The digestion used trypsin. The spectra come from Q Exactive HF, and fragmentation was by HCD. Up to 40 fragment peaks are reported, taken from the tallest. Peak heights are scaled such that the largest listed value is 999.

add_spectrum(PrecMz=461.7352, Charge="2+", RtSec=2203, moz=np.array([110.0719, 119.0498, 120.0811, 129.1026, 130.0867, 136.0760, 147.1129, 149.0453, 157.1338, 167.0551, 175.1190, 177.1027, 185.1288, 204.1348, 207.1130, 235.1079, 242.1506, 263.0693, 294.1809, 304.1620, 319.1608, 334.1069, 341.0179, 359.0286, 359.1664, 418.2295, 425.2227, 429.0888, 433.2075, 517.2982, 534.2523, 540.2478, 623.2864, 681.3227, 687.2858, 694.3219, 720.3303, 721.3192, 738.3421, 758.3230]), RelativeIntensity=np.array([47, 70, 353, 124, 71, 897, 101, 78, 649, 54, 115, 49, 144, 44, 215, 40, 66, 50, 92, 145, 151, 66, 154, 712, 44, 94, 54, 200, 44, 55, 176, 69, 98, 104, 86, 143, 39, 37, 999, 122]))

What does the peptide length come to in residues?
Its length is 8 residues.

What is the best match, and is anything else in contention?
ALGFTEER [99%]

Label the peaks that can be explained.
- y1, 175.1190
- y2, 304.1620
- y3, 433.2075
- y4, 534.2523
- y5, 681.3227
- y6, 738.3421
- b2, 185.1288
- b3, 242.1506
- y6-18, 720.3303
- y6-17, 721.3192
- a2, 157.1338
- imm F, 120.0811
Another precursor seems to contribute: YAM(+15.99)DMFK (2+), giving y1 147.1129, b2 235.1079, y2 294.1809, y3 425.2227, y4 540.2478, y5 687.2858, y6 758.3230